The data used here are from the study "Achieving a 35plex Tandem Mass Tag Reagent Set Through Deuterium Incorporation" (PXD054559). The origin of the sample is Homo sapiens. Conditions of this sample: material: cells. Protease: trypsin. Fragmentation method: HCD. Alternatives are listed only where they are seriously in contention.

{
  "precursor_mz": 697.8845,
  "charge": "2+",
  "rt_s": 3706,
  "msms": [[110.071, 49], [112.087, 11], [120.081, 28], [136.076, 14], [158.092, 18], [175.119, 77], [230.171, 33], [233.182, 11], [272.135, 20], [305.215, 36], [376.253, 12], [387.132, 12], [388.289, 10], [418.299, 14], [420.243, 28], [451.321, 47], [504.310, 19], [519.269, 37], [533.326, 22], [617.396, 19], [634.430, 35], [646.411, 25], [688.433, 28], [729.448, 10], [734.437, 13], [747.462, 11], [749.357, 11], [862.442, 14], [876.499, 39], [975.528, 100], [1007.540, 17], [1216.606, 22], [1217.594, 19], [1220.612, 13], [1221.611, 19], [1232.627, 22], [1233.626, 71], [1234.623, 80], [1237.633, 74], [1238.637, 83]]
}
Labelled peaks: 175.119 = y1, 519.269 = y4, 749.357 = y6, 862.442 = y7, 975.528 = y8, 420.243 = b1, 533.326 = b2, 646.411 = b3, 747.462 = b4, 876.499 = b5, 1007.540 = b6, 158.092 = y1-NH3, 272.135 = y2-NH3, 729.448 = b4-H2O, 112.087 = imm R-NH3, 305.215 = tag ion
Top candidate: [+304.2071]-DLLTEMVNR - 0.99
Molecular formula: C53[13C]7H104N14[15N]2O19S | Calculated monoisotopic mass: 1393.7560 Da | Mass error: -1.1 ppm | Share of listed intensity explained: 39% | Bonds covered: 7 of 8 | Protein's organism: Homo sapiens